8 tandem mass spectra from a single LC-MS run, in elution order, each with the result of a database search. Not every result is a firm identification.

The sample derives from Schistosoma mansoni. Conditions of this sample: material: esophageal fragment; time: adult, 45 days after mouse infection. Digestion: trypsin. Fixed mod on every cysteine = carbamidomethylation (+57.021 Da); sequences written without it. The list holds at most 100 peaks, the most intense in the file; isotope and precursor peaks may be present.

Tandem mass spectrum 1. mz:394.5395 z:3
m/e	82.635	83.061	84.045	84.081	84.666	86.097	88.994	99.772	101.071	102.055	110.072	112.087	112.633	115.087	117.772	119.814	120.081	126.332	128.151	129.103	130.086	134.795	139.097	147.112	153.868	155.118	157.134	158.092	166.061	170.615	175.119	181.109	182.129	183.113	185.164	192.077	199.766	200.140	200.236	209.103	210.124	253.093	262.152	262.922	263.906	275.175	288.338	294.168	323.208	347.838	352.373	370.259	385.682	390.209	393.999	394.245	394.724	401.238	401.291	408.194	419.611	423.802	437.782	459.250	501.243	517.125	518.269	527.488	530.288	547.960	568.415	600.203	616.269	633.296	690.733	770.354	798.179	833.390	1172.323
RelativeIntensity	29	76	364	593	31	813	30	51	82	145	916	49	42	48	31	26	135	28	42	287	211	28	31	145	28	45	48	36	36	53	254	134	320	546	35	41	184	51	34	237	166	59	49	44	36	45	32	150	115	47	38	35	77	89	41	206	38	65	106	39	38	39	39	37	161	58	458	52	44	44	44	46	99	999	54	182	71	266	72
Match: QVIAHDQQSR (secure, 99%)
Ions assigned: 175.12 y1, 262.15 y2, 390.21 y3, 518.27 y4, 633.30 y5, 770.35 y6, 385.68 y6 2+, 158.09 y1-NH3, 501.24 y4-NH3, 616.27 y5-NH3, 210.12 b2-H2O, 323.21 b3-H2O, 101.07 a1, 200.14 a2, 181.11 internal AH-CO, 209.10 internal AH, 253.09 internal HD, 84.05 Q-NH3 immonium, 86.10 L/I immonium, 110.07 H immonium, 112.09 R-NH3 immonium

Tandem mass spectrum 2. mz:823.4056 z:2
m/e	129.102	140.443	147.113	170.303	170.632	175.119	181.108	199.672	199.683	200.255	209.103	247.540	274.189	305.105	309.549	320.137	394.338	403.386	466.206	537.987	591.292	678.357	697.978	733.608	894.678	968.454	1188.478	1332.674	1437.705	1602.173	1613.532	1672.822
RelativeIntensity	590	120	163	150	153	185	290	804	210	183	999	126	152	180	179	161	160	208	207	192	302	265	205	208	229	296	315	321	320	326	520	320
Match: HAEGALVVYDVGCQK (probable, 90%)
Ions assigned: 147.11 y1, 591.29 y5, 968.45 y8, 1437.71 y13, 209.10 b2, 466.21 b5, 678.36 b7, 129.10 y1-H2O, 320.14 b3-H2O, 181.11 a2

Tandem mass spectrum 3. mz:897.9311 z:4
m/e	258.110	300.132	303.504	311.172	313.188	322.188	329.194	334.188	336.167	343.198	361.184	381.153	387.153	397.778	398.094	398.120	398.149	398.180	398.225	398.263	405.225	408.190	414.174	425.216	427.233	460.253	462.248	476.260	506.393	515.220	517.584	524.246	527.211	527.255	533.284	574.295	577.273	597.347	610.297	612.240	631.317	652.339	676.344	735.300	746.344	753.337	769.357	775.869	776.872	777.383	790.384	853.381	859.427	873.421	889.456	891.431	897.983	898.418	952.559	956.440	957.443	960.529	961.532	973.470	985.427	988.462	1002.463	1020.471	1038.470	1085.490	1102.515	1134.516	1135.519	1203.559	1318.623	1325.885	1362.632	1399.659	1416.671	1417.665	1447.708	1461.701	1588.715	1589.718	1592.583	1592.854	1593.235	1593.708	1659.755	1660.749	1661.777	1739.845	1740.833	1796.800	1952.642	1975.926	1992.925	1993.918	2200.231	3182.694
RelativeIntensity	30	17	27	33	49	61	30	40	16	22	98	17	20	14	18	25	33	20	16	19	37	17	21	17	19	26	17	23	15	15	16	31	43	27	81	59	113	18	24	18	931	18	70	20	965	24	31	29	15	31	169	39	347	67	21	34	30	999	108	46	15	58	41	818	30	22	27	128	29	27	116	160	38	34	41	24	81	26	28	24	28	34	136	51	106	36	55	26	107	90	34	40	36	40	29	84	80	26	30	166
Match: IQANNNNTGQNNLTVPVHAGDVNTENLDGNVEGR (secure, 99%)
Ions assigned: 361.18 y3, 460.25 y4, 574.30 y5, 631.32 y6, 746.34 y7, 859.43 y8, 973.47 y9, 1102.52 y10, 1203.56 y11, 1416.67 y13, 1588.72 y15, 1659.76 y16, 1796.80 y17, 1992.93 y19, 313.19 b3, 427.23 b4, 769.36 b7, 956.44 y9-NH3, 1085.49 y10-NH3, 1399.66 y13-NH3, 1975.93 y19-NH3, 988.46 y19-NH3 2+, 524.25 b5-NH3, 853.38 b8-NH3, 1038.47 b10-NH3, 300.13 internal ANN, 334.19 internal PVH, 381.15 internal HAGD, 405.23 internal PVHA, 414.17 internal ANNN, 462.25 internal PVHAG, 577.27 internal PVHAGD, 957.44 y9-NH3 isotope, 1417.67 y13 isotope, 1589.72 y15 isotope, 1660.75 y16 isotope, 1993.92 y19 isotope

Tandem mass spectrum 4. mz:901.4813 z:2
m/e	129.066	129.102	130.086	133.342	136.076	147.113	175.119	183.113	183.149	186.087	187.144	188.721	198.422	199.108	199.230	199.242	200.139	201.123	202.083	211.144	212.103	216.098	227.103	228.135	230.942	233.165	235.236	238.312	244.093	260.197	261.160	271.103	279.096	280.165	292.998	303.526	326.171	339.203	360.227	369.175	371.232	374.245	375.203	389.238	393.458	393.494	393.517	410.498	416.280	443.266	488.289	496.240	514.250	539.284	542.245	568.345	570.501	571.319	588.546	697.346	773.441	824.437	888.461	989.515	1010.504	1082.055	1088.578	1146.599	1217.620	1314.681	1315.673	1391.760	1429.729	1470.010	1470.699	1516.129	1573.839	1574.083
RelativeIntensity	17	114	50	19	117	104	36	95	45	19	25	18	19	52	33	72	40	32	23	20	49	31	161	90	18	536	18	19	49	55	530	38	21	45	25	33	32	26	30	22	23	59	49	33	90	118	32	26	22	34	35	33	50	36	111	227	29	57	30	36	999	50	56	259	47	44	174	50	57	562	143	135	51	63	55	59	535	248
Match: LFLNPEVTDPSSIELK (secure, 99%)
Ions assigned: 147.11 y1, 260.20 y2, 389.24 y3, 773.44 y7, 888.46 y8, 989.52 y9, 1088.58 y10, 1217.62 y11, 1314.68 y12, 261.16 b2, 374.25 b3, 488.29 b4, 129.10 y1-H2O, 130.09 y1-NH3, 371.23 y3-H2O, 233.17 a2, 183.11 internal VT-H2O, 199.11 internal PE-CO, 200.14 internal LN-CO, 201.12 internal VT, 212.10 internal NP, 227.10 internal PE, 228.14 internal LN, 326.17 internal PEV, 375.20 internal FLN, 514.25 internal PSSIE, 542.25 internal PEVTD, 1315.67 y12 isotope

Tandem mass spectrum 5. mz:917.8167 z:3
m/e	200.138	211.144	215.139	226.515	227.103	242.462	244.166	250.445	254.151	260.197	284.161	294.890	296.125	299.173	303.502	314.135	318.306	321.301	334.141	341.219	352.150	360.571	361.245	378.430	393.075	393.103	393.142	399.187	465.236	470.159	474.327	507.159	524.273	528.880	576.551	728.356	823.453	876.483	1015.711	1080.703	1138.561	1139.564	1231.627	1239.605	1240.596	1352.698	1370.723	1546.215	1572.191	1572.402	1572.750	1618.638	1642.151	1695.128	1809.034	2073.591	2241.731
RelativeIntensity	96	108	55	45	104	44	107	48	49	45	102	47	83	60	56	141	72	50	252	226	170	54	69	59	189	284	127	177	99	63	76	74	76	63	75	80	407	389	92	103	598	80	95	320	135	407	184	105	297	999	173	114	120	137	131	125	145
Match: STYLLANLPESPILTGEEGEYLTLK (probable, 90%)
Ions assigned: 260.20 y2, 361.25 y3, 474.33 y4, 823.45 y7, 1138.56 y10, 1239.61 y11, 1352.70 y12, 352.15 b3, 465.24 b4, 876.48 b8, 334.14 b3-H2O, 296.13 internal PES-H2O, 299.17 internal LAN, 314.14 internal PES, 524.27 internal PESPI, 1139.56 y10 isotope

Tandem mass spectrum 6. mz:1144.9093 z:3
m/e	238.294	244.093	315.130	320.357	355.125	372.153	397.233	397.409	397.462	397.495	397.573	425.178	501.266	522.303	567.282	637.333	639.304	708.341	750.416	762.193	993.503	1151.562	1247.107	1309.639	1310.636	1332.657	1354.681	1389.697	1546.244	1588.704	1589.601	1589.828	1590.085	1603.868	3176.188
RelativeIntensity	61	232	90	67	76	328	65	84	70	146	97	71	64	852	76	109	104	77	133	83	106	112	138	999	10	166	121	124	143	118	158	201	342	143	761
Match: TIQDQALAVLLAWREENGDSATGNELDYALR (uncertain, 60%)
Ions assigned: 522.30 y4, 637.33 y5, 750.42 y6, 993.50 y8, 1151.56 y10, 1309.64 y12, 1247.11 y22 2+, 567.28 y10-H2O 2+, 1389.70 b26-H2O 2+, 244.09 internal QD, 315.13 internal DQA, 372.15 internal QDQ, 1310.64 y12 isotope

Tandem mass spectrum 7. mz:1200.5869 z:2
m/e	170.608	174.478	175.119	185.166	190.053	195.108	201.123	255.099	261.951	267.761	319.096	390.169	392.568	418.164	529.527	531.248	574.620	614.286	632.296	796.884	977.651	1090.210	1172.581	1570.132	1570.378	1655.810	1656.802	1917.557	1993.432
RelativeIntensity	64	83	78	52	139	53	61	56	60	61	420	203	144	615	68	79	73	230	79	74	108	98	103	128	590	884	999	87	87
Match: [+42.0106]-M[+15.9949]EVITIPALSDNYMYVVIDR (probable, 90%)
Ions assigned: 175.12 y1, 1172.58 y9, 1655.81 y14, 190.05 b1, 319.10 b2, 418.16 b3, 531.25 b4, 632.30 b5, 255.10 b2-CH4SO, 614.29 b5-H2O, 390.17 a3, 201.12 internal LS, 1656.80 y14 isotope

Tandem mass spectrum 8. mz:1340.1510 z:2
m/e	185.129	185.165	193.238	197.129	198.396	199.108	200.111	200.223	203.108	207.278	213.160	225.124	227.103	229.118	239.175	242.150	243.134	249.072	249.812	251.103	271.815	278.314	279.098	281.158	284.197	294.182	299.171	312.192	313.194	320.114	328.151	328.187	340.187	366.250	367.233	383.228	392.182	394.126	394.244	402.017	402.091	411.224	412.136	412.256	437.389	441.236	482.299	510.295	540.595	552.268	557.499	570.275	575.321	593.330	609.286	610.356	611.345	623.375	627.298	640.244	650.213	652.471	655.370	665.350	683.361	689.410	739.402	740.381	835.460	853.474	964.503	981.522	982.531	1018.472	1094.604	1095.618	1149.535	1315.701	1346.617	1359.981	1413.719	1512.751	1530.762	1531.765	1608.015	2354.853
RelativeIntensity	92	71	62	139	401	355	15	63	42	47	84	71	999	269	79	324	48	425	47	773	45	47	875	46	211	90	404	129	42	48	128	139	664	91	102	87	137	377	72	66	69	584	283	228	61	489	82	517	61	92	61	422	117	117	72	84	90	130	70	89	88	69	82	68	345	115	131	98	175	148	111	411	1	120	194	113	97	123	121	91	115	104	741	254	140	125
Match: QLGLPTLEELGYDTPELAVIDYDD (probable, 90%)
Ions assigned: 249.07 y2, 412.14 y3, 640.24 y5, 1149.54 y10, 242.15 b2, 299.17 b3, 412.26 b4, 610.36 b6, 981.52 b9, 1094.60 b10, 1530.76 b14, 394.13 y3-H2O, 225.12 b2-NH3, 281.16 b3-H2O, 394.24 b4-H2O, 593.33 b6-NH3, 835.46 b8-NH3, 964.50 b9-NH3, 1512.75 b14-H2O, 284.20 internal LGL, 294.18 internal LPT-H2O, 312.19 internal LPT, 328.15 internal TPE, 328.19 internal VID, 340.19 internal PEL, 392.18 internal IDY, 411.22 internal PELA, 441.24 internal PTLE, 510.30 internal PELAV, 570.28 internal PTLEE, 623.38 internal PELAVI, 683.36 internal PTLEEL, 313.19 internal LPT isotope, 982.53 b9 isotope, 1531.77 b14 isotope